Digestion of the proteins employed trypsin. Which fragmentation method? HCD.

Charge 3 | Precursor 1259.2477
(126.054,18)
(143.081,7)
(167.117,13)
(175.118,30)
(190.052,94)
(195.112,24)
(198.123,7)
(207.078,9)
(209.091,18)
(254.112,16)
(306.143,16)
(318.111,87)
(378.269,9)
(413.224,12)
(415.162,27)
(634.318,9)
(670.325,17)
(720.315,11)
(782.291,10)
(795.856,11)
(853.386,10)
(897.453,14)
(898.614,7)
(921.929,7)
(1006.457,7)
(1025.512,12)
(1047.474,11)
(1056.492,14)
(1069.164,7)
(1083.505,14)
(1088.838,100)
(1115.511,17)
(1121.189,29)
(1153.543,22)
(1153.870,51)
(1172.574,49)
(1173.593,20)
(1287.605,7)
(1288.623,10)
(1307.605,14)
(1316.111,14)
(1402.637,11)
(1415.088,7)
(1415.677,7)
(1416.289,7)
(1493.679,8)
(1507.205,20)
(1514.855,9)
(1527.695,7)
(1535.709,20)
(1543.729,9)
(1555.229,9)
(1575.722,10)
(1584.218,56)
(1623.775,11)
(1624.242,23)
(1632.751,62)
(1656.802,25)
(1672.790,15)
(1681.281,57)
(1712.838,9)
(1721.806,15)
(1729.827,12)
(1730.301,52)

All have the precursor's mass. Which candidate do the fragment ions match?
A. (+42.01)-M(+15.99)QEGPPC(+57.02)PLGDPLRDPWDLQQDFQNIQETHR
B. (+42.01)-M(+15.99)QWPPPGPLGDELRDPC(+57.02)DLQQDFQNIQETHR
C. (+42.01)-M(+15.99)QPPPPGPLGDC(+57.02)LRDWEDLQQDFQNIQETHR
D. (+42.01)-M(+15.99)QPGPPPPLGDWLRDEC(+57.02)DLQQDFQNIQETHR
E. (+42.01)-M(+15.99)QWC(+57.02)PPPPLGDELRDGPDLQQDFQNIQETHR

Answer: C

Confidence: 99%
Peak labels:
ion	m/z
internal PP-CO	167.117
y1	175.118
b1	190.052
internal PP	195.112
b2-CH4SO	254.112
b2	318.111
y3	413.224
b3	415.162
y5	670.325
y7	897.453
y8	1025.512
y28^3	1121.189
y29^3	1153.543
y29^3 isotope	1153.870
y9	1172.574
y10	1287.605
y20-NH3^2	1307.605
y20^2	1316.111
y11	1415.677
y24^2	1507.205
y25^2	1535.709
y12	1543.729
y26-NH3^2	1575.722
y26^2	1584.218
y27-NH3^2	1624.242
y27^2	1632.751
y13	1656.802
y28-NH3^2	1672.790
y28^2	1681.281
y29^2	1729.827